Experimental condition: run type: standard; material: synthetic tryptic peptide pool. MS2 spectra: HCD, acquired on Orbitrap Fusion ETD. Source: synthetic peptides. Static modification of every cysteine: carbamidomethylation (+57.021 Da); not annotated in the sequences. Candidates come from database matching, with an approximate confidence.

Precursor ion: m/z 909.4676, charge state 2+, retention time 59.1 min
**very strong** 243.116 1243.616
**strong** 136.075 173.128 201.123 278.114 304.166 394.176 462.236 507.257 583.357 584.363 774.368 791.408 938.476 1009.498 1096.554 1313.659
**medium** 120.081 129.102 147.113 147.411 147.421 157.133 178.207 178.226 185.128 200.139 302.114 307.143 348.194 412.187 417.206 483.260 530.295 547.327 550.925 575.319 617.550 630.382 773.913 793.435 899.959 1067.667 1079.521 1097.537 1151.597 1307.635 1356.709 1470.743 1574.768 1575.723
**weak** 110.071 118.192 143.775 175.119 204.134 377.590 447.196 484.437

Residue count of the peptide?
The peptide has 16 residues.

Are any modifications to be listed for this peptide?
The answer is no.

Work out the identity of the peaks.
mz,ion
147.113,y1+
307.143,y2+
394.176,y3+
507.257,y4+
791.408,y7+
938.476,y8+
1096.554,y10+
1243.616,y11+
1356.709,y12+
1470.743,y13+
185.128,b2+
348.194,b3+
462.236,b4+
575.319,b5+
129.102,y1-H2O+
1079.521,y10-NH3+
157.133,a2+
547.327,a5+
173.128,LS-CO internal
201.123,LS internal
278.114,YN internal
120.081,F immonium
136.075,Y immonium

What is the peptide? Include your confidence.
ALYNIFSAFGNILSCK (prob. 0.99)

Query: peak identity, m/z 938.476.
m/z 938.476 is labelled y8+, which refers to the last 8 residues (FGNILSCK), charge 1+.